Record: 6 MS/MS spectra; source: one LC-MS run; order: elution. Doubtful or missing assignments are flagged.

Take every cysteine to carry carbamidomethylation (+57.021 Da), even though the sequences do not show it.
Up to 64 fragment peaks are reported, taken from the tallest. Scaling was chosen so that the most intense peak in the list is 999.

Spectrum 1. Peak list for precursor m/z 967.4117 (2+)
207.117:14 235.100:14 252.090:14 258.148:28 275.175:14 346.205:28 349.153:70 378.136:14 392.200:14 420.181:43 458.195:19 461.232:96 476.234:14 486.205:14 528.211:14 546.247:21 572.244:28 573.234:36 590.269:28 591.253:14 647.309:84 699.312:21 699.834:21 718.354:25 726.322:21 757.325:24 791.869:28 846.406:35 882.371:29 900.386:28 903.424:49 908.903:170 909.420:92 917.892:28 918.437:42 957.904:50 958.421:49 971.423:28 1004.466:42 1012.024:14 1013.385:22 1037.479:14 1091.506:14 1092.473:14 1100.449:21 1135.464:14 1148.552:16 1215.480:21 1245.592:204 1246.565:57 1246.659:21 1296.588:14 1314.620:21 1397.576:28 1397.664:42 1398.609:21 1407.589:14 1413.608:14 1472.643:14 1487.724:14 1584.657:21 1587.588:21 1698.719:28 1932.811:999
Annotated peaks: y2 +QK = 275.175, y3 +A = 346.205, y4 +D = 461.232, y5 +W = 647.309, y6 +A = 718.354, y7 +Q = 846.406, y8 +G = 903.424, y9 +T = 1004.466, y10 +S = 1091.506, y11 +G = 1148.552, y12 +P = 1245.592, y14(2+) +TS[Phospho] = 757.325, y15 +A = 1584.657, y16 +N = 1698.719, b3 +AYN = 349.153, b4 +A = 420.181, b12 = 1215.480, b15 +AWD = 1587.588, y2-NH3 = 258.148, y13-H3PO4 = 1314.620, parent-H2O(2+) = 957.904, parent = 1932.811
Rank 1: AYNATS[Phospho]PGSTGQAWDAQK with an M+1 precursor
Match probability: 90%
Other contenders: AYNAT[Phospho]SPGSTGQAWDAQK with an M+1 precursor (confidence 5%)
Calculated mass: 1931.8051 Da | Bonds covered: 14 of 17 | Order taken from the database: A1-Y2, T5-S6, Q17-K18

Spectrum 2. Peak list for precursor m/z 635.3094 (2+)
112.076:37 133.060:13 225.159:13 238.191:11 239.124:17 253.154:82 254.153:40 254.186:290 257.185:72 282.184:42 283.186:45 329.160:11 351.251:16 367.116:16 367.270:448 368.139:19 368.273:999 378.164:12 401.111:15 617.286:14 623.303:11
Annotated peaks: y1 +N = 133.060, y5 = 623.303
Rank 1: GTNFNIVYDIN
Match probability: 60%
Other contenders: none in contention

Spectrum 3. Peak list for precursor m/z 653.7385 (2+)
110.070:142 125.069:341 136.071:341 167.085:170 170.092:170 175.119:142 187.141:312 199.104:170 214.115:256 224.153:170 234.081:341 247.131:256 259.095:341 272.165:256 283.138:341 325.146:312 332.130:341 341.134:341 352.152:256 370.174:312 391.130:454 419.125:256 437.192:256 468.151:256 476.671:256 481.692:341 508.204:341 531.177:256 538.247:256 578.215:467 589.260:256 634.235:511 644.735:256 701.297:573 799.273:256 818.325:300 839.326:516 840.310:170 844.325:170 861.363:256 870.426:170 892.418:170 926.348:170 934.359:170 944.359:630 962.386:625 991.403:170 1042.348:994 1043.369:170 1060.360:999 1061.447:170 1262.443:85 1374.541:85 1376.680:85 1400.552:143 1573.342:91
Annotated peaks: y2 +LD = 247.131, y4 +CT = 508.204, y7 +PSM[Oxidation] = 839.326, y8 +S = 926.348, b2 +VN = 214.115, b4 +S[Phospho]S = 468.151, b7 +PSM[Oxidation] = 799.273, b9 +CT = 1060.360, b3-H3PO4 = 283.138, b4-H3PO4 = 370.174, b6-H2O = 634.235, b7-H3PO4 = 701.297, b9-H3PO4 = 962.386, b9-H2O = 1042.348, parent-H2O(2+) = 644.735, int. PSM[Oxidation] = 332.130
Rank 1: VNS[Phospho]SPSM[Oxidation]CTLD
Match probability: 60%
Other contenders: VNSS[Phospho]PSM[Oxidation]CTLD (confidence 40%)

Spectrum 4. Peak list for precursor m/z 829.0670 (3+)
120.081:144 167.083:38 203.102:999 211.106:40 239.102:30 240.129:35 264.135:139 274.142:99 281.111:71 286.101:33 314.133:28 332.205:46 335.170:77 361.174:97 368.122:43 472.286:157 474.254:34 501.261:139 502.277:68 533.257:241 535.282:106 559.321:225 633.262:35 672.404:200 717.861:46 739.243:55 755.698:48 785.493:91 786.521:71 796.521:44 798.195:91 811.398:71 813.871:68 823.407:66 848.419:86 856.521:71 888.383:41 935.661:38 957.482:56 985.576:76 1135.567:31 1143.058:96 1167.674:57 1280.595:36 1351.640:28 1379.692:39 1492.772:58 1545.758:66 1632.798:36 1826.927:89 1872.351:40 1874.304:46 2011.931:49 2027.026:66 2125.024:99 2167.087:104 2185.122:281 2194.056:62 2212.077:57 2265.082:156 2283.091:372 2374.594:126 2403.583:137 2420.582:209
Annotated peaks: y2 +PS = 203.102, y3 +A = 274.142, y4 +S = 361.174, y5 +I = 474.254, y22(2+) = 1143.058, b3 +SLS[Phospho] = 368.122, b6 +PPA = 633.262, b19 = 2011.931, b20 +I = 2125.024, b21 +S = 2212.077, b22 +A = 2283.091, b6-H3PO4 = 535.282, b9-H3PO4 = 848.419, b12-H3PO4 = 1135.567, b19-H3PO4(2+) = 957.482, b20-H3PO4 = 2027.026, b21-H2O = 2194.056, b22-H3PO4 = 2185.122, b22-H2O = 2265.082, parent-NH3(3+) = 823.407, int. PDT = 314.133
Rank 1: SLS[Phospho]PPAPDTLSSITEAHQVISAPS
Match probability: 55%
Other contenders: S[Phospho]LSPPAPDTLSSITEAHQVISAPS (confidence 35%)

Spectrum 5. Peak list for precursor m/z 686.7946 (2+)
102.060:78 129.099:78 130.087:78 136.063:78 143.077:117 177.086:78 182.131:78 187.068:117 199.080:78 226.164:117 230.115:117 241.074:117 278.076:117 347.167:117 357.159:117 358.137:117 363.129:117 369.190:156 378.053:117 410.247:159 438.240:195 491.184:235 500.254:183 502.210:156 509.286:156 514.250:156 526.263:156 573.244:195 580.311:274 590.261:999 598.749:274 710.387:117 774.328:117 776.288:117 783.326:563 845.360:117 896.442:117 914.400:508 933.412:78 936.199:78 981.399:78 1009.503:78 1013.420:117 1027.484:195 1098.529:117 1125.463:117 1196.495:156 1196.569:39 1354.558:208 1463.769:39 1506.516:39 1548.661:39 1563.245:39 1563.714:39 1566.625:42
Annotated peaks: y2 +AS = 177.086, y8 = 783.326, b5 = 491.184, b6 +V = 590.261, b11 = 1125.463, b12 +A = 1196.495, y3-H2O = 230.115, b6-CH4SO = 526.263, b10-H3PO4 = 914.400, b11-H3PO4 = 1027.484, b12-H3PO4 = 1098.529
Rank 1: SGAQM[Oxidation]VPSAS[Phospho]IAAS
Match probability: 55%
Other contenders: SGAQM[Oxidation]VPS[Phospho]ASIAAS (confidence 25%)

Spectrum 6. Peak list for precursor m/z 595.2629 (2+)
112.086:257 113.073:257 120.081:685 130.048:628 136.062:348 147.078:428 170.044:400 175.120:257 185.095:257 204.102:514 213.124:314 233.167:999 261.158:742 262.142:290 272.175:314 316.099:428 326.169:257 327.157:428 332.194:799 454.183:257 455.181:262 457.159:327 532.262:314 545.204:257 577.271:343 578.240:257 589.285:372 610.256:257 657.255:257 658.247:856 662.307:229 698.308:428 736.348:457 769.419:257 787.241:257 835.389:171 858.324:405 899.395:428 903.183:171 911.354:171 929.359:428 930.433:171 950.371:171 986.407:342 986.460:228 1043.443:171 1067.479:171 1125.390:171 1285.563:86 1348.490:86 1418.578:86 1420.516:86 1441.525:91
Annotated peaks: y1 +Q = 147.078, y4 +YSG = 454.183, y6 +GM[Oxidation] = 658.247, y8 +AE = 858.324, y9 +A = 929.359, b2 +FI = 261.158, b3 +A = 332.194, b8 = 899.395, b10 +SG = 1043.443, y1-NH3 = 130.048, y9-H2O = 911.354, b8-CH4SO = 835.389, a2 = 233.167, Imm-F = 120.081
Rank 1: FIAAEGM[Oxidation]YSGQ
Match probability: 99%
Other contenders: none in contention
Calculated mass: 1188.5121 Da | Bonds covered: 6 of 10 | Termini: one end was not made by the enzyme | Order taken from the database: F1-I2, A4-E5, G6-M7, S9-G10

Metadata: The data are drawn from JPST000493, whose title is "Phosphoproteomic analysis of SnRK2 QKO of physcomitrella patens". Phosphopeptide analysis by LC-MS/MS on a TripleTOF 5600; identification with Mascot and label-free quantification with Skyline. Peptides were generated by digestion with trypsin. Mass spectrometer: TripleTOF 5600.